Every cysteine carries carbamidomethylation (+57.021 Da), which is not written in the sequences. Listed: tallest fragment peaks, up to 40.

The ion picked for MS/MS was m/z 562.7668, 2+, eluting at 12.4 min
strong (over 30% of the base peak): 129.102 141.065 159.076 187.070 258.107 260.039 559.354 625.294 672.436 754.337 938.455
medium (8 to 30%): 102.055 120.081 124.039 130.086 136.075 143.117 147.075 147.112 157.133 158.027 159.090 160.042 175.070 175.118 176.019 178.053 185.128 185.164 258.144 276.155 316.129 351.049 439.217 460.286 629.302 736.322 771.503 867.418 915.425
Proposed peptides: {"GEALEWYEK": 0.99}
Modified residues: none
Elemental formula: C52H73N11O17
Precursor mass error: +0.4 ppm
Intensity explained: 57%
Bonds covered: 7 of 8
Organism: Dictyostelium discoideum
Precursor neutral mass: 1123.519 Da
Order not fixed by the main ion series: G1-E2
Peak annotations: 147.112 is y1, 276.155 is y2, 439.217 is y3, 625.294 is y4, 754.337 is y5, 867.418 is y6, 938.455 is y7, 187.070 is b2, 258.107 is b3, 129.102 is y1-H2O, 130.086 is y1-NH3, 258.144 is y2-H2O, 736.322 is y5-H2O, 159.076 is a2, 157.133 is AL-CO internal, 185.128 is AL internal, 316.129 is EW internal, 102.055 is imm. E, 136.075 is imm. Y, 159.090 is imm. W

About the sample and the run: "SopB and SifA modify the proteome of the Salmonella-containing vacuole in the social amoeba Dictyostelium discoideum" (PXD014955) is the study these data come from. Organisms in this study: Dictyostelium discoideum and Salmonella enterica subsp. enterica serovar Typhimurium str. 14028S. Experimental condition: fraction: gel slice 4. The peptides result from digestion with trypsin. Setup: Q Exactive, HCD.